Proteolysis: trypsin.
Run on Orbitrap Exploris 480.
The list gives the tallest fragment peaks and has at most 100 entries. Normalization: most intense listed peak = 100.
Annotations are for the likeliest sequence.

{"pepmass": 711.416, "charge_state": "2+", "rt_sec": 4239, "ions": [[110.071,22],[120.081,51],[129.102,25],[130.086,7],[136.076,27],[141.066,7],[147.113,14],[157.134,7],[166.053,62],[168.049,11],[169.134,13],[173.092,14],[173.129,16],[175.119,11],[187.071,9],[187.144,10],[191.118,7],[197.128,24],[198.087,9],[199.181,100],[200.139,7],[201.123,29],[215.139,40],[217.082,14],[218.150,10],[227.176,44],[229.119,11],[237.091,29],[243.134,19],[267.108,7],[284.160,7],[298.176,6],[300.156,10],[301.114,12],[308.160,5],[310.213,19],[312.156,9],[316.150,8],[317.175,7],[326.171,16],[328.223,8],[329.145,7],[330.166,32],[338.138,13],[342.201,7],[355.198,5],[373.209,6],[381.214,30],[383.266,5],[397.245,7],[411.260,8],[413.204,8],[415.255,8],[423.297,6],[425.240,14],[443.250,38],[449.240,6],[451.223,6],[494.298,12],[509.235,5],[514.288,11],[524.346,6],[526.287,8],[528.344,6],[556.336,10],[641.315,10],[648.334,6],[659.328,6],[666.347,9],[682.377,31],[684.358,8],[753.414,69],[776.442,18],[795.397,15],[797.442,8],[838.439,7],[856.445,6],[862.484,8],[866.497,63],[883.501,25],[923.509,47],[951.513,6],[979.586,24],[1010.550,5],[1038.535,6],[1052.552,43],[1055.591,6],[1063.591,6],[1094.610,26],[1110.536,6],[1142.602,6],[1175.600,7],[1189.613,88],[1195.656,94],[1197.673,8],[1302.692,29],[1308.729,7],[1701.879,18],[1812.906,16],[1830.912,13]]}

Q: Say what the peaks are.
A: 147.113 y1, 218.150 y2, 381.214 y3, 494.298 y4, 682.377 y6, 753.414 y7, 866.497 y8, 979.586 y9, 1094.610 y10, 1195.656 y11, 227.176 b2, 328.223 b3, 443.250 b4, 556.336 b5, 129.102 y1-H2O, 130.086 y1-NH3, 200.139 y2-H2O, 201.123 y2-NH3, 310.213 b3-H2O, 425.240 b4-H2O, 199.181 a2, 415.255 a4, 528.344 a5, 312.156 internal ITD-H2O, 330.166 internal ITD, 342.201 internal DLL, 373.209 internal LAST, 449.240 internal TIYA, 136.076 Imm-Y

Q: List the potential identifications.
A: IITDLLASTIYAK, probability 99%

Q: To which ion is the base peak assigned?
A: Assignment for m/z 199.181: a2, i.e. the first 2 residues (II), charge 1+, minus CO.

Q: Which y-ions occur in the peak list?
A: y1, y2, y3, y4, y6, y7, y8, y9, y10 and y11.

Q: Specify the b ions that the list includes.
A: b2, b3, b4 and b5.